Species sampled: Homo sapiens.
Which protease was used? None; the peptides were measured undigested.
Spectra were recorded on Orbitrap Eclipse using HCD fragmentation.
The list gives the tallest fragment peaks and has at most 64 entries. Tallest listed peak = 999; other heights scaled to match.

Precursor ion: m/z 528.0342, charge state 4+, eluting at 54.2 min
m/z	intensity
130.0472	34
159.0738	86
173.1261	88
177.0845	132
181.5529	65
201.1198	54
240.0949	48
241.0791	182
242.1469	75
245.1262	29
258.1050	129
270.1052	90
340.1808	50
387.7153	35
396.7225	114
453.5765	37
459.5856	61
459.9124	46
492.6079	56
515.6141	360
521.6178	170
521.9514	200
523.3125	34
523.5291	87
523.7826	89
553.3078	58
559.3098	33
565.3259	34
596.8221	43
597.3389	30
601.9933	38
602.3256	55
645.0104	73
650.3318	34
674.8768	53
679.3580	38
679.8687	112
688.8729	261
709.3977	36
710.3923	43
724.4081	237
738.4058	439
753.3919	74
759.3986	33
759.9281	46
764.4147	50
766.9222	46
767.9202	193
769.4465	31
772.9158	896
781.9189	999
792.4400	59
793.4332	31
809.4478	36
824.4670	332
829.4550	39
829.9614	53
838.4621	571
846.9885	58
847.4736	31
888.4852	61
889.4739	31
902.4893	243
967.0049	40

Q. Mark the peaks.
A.
y2 +AS	177.0845
y14^2	759.3986
b6	679.3580
b6^2	340.1808
b7 +L	792.4400
b7^2	396.7225
b10^2 +PRF	596.8221
b12^2 +PS	688.8729
b12^3	459.5856
b13^2 +V	738.4058
b13^3	492.6079
b14^2 +S	781.9189
b14^3	521.6178
b15^2 +L	838.4621
b15^3	559.3098
b16^2 +Q	902.4893
b16^3	601.9933
b17^2 +E	967.0049
b17^3	645.0104
y2-H2O	159.0738
y12-H2O^2	650.3318
b7-H2O^2	387.7153
b12-H2O^2	679.8687
b14-H2O^2	772.9158
b15-H2O^2	829.4550
b15-NH3^2	829.9614
parent-H2O^4	523.5291
internal LS-CO	173.1261
internal LS	201.1198
internal QE-H2O	240.0949
internal QL	242.1469
internal FP	245.1262
internal QE	258.1050
b14^3 isotope	521.9514
parent-H2O^4 isotope	523.7826
b16^3 isotope	602.3256

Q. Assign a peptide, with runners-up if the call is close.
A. GHRQLSLPRFPSVSLQEAS
P(correct): 99%

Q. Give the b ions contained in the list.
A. b6, b7, b10, b12, b13, b14, b15, b16 and b17.

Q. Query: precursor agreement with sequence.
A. Theory gives m/z 528.0354; the error is then -2.4 ppm.